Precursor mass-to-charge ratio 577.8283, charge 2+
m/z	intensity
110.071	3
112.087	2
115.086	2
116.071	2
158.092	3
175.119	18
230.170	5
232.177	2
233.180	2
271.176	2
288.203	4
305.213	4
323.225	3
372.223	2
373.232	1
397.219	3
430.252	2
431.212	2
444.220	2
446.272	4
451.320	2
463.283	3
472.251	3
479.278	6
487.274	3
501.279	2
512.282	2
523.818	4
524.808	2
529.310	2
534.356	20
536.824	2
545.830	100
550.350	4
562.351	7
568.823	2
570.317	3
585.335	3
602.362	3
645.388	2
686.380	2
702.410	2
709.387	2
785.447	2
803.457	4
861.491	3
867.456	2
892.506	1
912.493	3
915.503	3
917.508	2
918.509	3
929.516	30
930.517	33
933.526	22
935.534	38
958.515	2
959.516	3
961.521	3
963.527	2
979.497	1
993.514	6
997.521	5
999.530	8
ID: [TMTpro]-GTVM[Oxidation]GTLR
Probability correct: 99%
Other contenders: -
Modifications: a TMTpro tag on the N-terminus and oxidation on M4; Calculated monoisotopic mass: 1153.6450 Da; Precursor mass error: -2.5 ppm; Intensity explained: 44%; Bond coverage: 6 of 7; Source protein: Major facilitator superfamily domain-containing protein 10 (MFSD10, Q14728); Organism: Homo sapiens; Observed mass: 1153.642 Da
Identified fragments:
175.119,y(1) +R
288.203,y(2) +L
446.272,y(4) +GT
397.219,y(7)^2 +TVM[Oxidation]
463.283,b(2) +[TMTpro]-GT
562.351,b(3) +V
709.387,b(4) +M[Oxidation]
867.456,b(6) +GT
158.092,y(1)-NH3
271.176,y(2)-NH3
372.223,y(3)-NH3
529.310,y(5)-CH4SO
645.388,b(4)-CH4SO
702.410,b(5)-CH4SO
803.457,b(6)-CH4SO
534.356,a(3)
545.830,precursor-CH4SO^2
568.823,precursor-H2O^2
112.087,immonium R-NH3
305.213,cleaved tag

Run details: Organism of origin: Homo sapiens. Digested with trypsin. Setup: Orbitrap Exploris 480, HCD.